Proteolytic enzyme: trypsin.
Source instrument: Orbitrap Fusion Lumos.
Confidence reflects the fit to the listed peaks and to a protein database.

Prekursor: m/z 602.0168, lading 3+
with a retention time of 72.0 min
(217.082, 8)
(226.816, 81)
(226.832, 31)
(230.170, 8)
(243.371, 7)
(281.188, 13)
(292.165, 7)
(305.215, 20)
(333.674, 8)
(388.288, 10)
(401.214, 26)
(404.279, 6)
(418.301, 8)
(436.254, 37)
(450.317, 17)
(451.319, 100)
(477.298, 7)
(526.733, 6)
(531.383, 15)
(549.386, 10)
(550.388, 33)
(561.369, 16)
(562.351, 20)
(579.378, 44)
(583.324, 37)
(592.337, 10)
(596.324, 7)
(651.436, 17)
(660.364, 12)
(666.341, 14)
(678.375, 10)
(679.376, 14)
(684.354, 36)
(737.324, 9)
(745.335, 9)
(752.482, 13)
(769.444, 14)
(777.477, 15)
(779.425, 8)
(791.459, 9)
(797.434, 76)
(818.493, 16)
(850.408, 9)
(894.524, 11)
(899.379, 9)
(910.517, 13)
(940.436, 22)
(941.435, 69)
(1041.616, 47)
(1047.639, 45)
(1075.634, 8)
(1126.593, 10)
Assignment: (tmtpro)-YDTLITDVQK(tmtpro) - confident
Modified residues: a TMTpro tag on the N-terminus and a TMTpro tag on K10 | Theoretical neutral mass: 1803.0275 Da | Intensity explained: 35% | Cleavages seen: 6 of 9 | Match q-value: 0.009 | Observed mass: 1803.029 Da
Ion assignments:
  305.22 cleaved tag
  451.32 y1+
  561.37 y2-H2O+
  562.35 y2-NH3+
  579.38 y2+
  666.34 b3-H2O+
  684.35 b3+
  769.44 a4+
  779.43 b4-H2O+
  797.43 b4+
  894.52 y5+
  910.52 b5+
  1126.59 b7+